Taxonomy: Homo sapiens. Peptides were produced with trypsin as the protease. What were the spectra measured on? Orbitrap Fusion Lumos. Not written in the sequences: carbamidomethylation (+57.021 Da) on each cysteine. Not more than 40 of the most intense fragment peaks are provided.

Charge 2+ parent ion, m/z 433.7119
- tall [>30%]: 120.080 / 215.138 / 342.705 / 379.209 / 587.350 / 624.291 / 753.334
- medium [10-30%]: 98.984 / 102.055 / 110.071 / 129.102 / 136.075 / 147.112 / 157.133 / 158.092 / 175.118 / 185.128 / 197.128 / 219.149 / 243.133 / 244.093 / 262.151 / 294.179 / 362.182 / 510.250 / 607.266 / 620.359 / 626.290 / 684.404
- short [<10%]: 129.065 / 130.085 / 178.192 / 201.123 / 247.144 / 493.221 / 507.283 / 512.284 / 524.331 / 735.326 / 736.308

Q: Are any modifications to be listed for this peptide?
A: No reportable modification.

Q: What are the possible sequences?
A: {"LENMGFR": "99%"}

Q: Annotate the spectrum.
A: 102.06 = immonium E | 120.08 = immonium F | 158.09 = y1-17 | 175.12 = y1 | 215.14 = a2 | 243.13 = b2 | 244.09 = internal-EN | 362.18 = y3-17 | 379.21 = y3 | 493.22 = y4-17 | 510.25 = y4 | 607.27 = y5-17 | 624.29 = y5 | 735.33 = y6-18 | 736.31 = y6-17 | 753.33 = y6

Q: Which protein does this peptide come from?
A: Trafficking protein particle complex subunit 6B (TRAPPC6B, Q86SZ2), residues 36 to 42.

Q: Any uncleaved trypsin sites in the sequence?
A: It has none.